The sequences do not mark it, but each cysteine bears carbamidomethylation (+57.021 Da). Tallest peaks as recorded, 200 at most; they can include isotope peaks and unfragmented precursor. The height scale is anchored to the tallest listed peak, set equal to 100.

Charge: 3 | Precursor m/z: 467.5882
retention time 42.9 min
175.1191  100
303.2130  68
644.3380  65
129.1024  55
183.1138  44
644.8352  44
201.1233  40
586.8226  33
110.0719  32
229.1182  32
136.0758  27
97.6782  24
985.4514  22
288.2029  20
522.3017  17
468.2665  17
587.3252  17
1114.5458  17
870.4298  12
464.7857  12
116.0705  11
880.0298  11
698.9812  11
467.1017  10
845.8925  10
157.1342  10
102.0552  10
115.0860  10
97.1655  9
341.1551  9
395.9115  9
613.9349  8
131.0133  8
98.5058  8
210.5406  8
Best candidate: LDEDRVQLEKR (prob. 99%)
Modified residues: none
Share of listed intensity explained: 52%
Bonds covered: 6 of 10
Precursor neutral mass: 1399.743 Da
Marked peaks: {"175.1191": "y1", "303.2130": "y2", "644.3380": "y10 2+", "644.8352": "y10 2+ iso1", "201.1233": "a2", "586.8226": "y9 2+", "229.1182": "b2", "522.3017": "y8 2+", "587.3252": "y9 2+ iso1", "464.7857": "y7 2+", "102.0552": "immonium E"}

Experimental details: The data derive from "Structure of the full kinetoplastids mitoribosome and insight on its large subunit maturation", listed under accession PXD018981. Species in the dataset: Leishmania tarentolae and Trypanosoma cruzi cruzi. The proteins had been digested by trypsin. The instrument was Q Exactive, and the fragmentation method was HCD.